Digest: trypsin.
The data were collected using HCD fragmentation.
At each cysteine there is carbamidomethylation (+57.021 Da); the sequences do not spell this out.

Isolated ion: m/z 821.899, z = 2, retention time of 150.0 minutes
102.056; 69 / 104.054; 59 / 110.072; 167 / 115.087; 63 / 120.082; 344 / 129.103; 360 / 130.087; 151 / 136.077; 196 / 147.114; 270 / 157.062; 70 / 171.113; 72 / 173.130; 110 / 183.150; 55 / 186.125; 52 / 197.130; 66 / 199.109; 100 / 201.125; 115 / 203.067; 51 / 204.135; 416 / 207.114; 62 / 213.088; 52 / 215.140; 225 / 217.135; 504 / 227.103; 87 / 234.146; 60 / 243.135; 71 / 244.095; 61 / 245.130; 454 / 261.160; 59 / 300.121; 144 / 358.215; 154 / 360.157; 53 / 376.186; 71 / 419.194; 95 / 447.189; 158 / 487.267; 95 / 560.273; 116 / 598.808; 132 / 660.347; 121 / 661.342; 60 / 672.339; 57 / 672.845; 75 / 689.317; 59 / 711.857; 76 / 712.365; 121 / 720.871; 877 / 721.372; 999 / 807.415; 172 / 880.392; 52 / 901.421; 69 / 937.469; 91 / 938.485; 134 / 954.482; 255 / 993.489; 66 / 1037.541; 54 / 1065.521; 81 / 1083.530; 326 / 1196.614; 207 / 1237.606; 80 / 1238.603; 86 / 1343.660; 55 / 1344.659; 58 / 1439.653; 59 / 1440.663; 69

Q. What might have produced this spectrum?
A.
  SDPFLEFFRQGDGK, probability 99%

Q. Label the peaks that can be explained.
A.
147.114: y1
204.135: y2
376.186: y4
660.347: y6
807.415: y7
954.482: y8
1083.530: y9
1196.614: y10
598.808: y10²⁺
672.339: y11²⁺
720.871: y12²⁺
203.067: b2
300.121: b3
447.189: b4
560.273: b5
689.317: b6
1439.653: b12
129.103: y1-H2O
130.087: y1-NH3
186.125: y2-H2O
937.469: y8-NH3
1065.521: y9-H2O
711.857: y12-H2O²⁺
712.365: y12-NH3²⁺
419.194: a4
213.088: int. DP
215.140: int. LE-CO
217.135: int. PF-CO
243.135: int. LE
245.130: int. PF
261.160: int. FL
358.215: int. PFL
360.157: int. DPF
102.056: imm. E
120.082: imm. F
672.845: y11²⁺ iso1
721.372: y12²⁺ iso1
1440.663: b12 iso1

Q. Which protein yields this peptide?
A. Copine-1 (CPNE1, Q99829), residues 158 to 171.